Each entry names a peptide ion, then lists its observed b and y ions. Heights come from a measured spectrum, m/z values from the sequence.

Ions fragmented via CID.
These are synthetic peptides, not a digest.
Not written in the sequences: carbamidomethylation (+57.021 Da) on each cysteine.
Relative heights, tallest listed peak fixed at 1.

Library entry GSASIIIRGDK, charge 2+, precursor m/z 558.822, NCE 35
* 216.098;0.01 <b3>
* 262.140;0.02 <y2>
* 303.130;0.09 <b4>
* 319.161;0.08 <y3>
* 351.219;0.03 <y6^2+>
* 407.761;0.07 <y7^2+>
* 416.214;0.08 <b5>
* 451.277;0.37 <y8^2+>
* 475.262;0.22 <y4>
* 485.769;0.01 <b10^2+>
* 486.795;0.37 <y9^2+>
* 529.298;0.06 <b6>
* 530.311;0.11 <y10^2+>
* 588.346;0.44 <y5>
* 642.382;0.02 <b7>
* 701.430;1.00 <y6>
* 798.483;0.15 <b8>
* 814.515;0.32 <y7>
* 855.505;0.04 <b9>
* 901.547;0.18 <y8>
* 970.532;0.27 <b10>
* 972.584;0.04 <y9>

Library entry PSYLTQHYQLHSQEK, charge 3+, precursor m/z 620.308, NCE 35
* 185.092;0.03 <b2>
* 276.155;0.02 <y2>
* 314.656;0.02 <y5^2+>
* 348.155;0.08 <b3>
* 371.198;0.03 <y6^2+>
* 404.214;0.02 <y3>
* 414.206;0.13 <b7^2+>
* 435.227;0.07 <y7^2+>
* 461.239;0.08 <b4>
* 491.246;0.14 <y4>
* 495.738;0.03 <b8^2+>
* 516.759;0.16 <y8^2+>
* 559.767;0.18 <b9^2+>
* 562.287;0.07 <b5>
* 585.289;0.30 <y9^2+>
* 628.305;0.13 <y5>
* 649.318;0.02 <y10^2+>
* 684.838;0.09 <b11^2+>
* 690.346;0.04 <b6>
* 699.842;0.28 <y11^2+>
* 728.354;0.04 <b12^2+>
* 741.389;0.09 <y6>
* 756.384;0.51 <y12^2+>
* 792.384;0.12 <b13^2+>
* 827.405;0.10 <b7>
* 837.915;1.00 <y13^2+>
* 856.905;0.26 <b14^2+>
* 869.448;0.10 <y7>
* 881.431;0.96 <y14^2+>
* 990.468;0.02 <b8>
* 1032.511;0.06 <y8>
* 1169.570;0.03 <y9>
* 1231.611;0.02 <b10>

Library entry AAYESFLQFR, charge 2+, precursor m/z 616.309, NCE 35
* 175.119;0.01 <y1>
* 306.145;0.12 <b3>
* 322.187;0.60 <y2>
* 355.703;0.01 <y5^2+>
* 399.219;0.06 <y6^2+>
* 435.187;0.26 <b4>
* 450.246;0.71 <y3>
* 463.740;0.04 <y7^2+>
* 522.219;0.37 <b5>
* 545.272;1.00 <y8^2+>
* 563.330;0.81 <y4>
* 580.790;0.10 <y9^2+>
* 669.288;0.25 <b6>
* 710.398;0.55 <y5>
* 782.372;0.40 <b7>
* 797.430;0.95 <y6>
* 910.430;0.42 <b8>
* 926.473;0.43 <y7>
* 1057.499;0.17 <b9>
* 1089.536;0.13 <y8>

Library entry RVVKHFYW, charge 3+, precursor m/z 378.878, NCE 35
* 205.097;0.22 <y1>
* 256.177;0.01 <b2>
* 310.703;0.07 <b5^2+>
* 355.245;0.07 <b3>
* 368.160;0.09 <y2>
* 384.237;0.08 <b6^2+>
* 465.769;1.00 <b7^2+>
* 483.340;0.06 <b4>
* 515.229;0.02 <y3>
* 620.399;0.01 <b5>

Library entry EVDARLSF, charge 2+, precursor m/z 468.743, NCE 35
* 166.086;1.00 <y1>
* 229.118;0.13 <b2>
* 253.118;0.77 <y2>
* 354.687;0.28 <y6^2+>
* 366.202;0.33 <y3>
* 386.203;0.15 <b7^2+>
* 415.182;0.02 <b4>
* 522.303;0.40 <y4>
* 571.283;0.03 <b5>
* 593.341;0.17 <y5>
* 684.367;0.05 <b6>
* 708.367;0.57 <y6>
* 771.400;0.38 <b7>

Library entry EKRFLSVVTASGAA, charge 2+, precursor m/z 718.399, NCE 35
* 305.146;0.03 <y4>
* 376.183;0.03 <y5>
* 477.230;0.11 <y6>
* 530.811;0.04 <b9^2+>
* 561.314;0.03 <b4>
* 566.330;0.17 <b10^2+>
* 576.299;0.14 <y7>
* 609.846;0.21 <b11^2+>
* 638.356;0.25 <b12^2+>
* 653.878;0.25 <y13^2+>
* 674.398;1.00 <b5>
* 675.367;0.07 <y8>
* 761.430;0.03 <b6>
* 762.399;0.03 <y9>
* 860.499;0.18 <b7>
* 875.483;0.02 <y10>
* 959.567;0.37 <b8>
* 1060.615;0.08 <b9>
* 1131.652;0.16 <b10>
* 1178.653;0.02 <y12>

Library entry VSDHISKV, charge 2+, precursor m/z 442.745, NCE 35
* 187.108;0.07 <b2>
* 246.181;0.06 <y2>
* 292.182;0.09 <y5^2+>
* 302.135;0.03 <b3>
* 333.213;0.17 <y3>
* 349.695;0.21 <y6^2+>
* 384.206;0.70 <b7^2+>
* 393.211;1.00 <y7^2+>
* 446.297;0.02 <y4>
* 552.278;0.23 <b5>
* 583.356;0.16 <y5>
* 639.310;0.23 <b6>
* 698.383;0.17 <y6>
* 767.405;0.14 <b7>
* 785.415;0.29 <y7>

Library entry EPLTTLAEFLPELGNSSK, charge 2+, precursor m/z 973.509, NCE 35
* 435.220;0.01 <y4>
* 492.241;0.05 <y5>
* 605.325;0.06 <y6>
* 655.366;0.06 <b6>
* 726.403;0.05 <b7>
* 734.368;0.02 <y7>
* 803.920;0.01 <y15^2+>
* 831.421;1.00 <y8>
* 855.446;0.07 <b8>
* 860.462;0.29 <y16^2+>
* 908.988;0.02 <y17^2+>
* 944.505;0.30 <y9>
* 1002.514;0.08 <b9>
* 1091.573;0.25 <y10>
* 1115.598;0.24 <b10>
* 1220.616;0.25 <y11>
* 1291.653;0.31 <y12>
* 1341.694;0.02 <b12>
* 1404.737;0.09 <y13>
* 1454.778;0.02 <b13>
* 1505.785;0.04 <y14>
* 1606.832;0.02 <y15>

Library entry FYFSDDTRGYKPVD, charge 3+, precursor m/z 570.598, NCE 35
* 311.139;0.08 <b2>
* 458.261;0.02 <y4>
* 468.251;0.07 <y8^2+>
* 516.725;0.01 <b8^2+>
* 525.764;0.02 <y9^2+>
* 545.239;0.03 <b4>
* 583.278;0.02 <y10^2+>
* 626.794;0.13 <y11^2+>
* 700.328;1.00 <y12^2+>
* 775.293;0.02 <b6>
* 781.860;0.07 <y13^2+>
* 788.875;0.02 <b13^2+>

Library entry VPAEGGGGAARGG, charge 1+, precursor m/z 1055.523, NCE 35
* 488.258;0.02 <y6>
* 511.251;0.01 <b6>
* 545.279;0.02 <y7>
* 568.273;0.02 <b7>
* 602.300;0.03 <y8>
* 625.294;0.02 <b8>
* 659.322;1.00 <y9>
* 696.331;0.05 <b9>
* 767.368;0.05 <b10>
* 788.365;0.08 <y10>
* 859.402;0.19 <y11>
* 923.469;0.34 <b11>
* 956.454;0.05 <y12>
* 980.491;0.06 <b12>

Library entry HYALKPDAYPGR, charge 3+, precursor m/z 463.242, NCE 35
* 175.119;0.05 <y1>
* 186.587;0.01 <b3^2+>
* 232.140;0.02 <y2>
* 243.129;0.01 <b4^2+>
* 246.632;0.01 <y4^2+>
* 301.130;0.37 <b2>
* 307.176;0.02 <b5^2+>
* 329.193;0.24 <y3>
* 339.664;0.02 <y6^2+>
* 355.703;0.09 <b6^2+>
* 372.167;0.11 <b3>
* 388.190;0.52 <y7^2+>
* 413.216;0.51 <b7^2+>
* 448.735;0.17 <b8^2+>
* 452.238;0.29 <y8^2+>
* 485.251;0.19 <b4>
* 492.257;0.10 <y4>
* 508.780;0.09 <y9^2+>
* 530.267;0.09 <b9^2+>
* 544.298;0.82 <y10^2+>
* 563.294;0.48 <y5>
* 578.793;0.04 <b10^2+>
* 607.304;0.02 <b11^2+>
* 613.346;0.16 <b5>
* 625.830;1.00 <y11^2+>
* 678.321;0.10 <y6>
* 710.398;0.02 <b6>
* 775.373;0.34 <y7>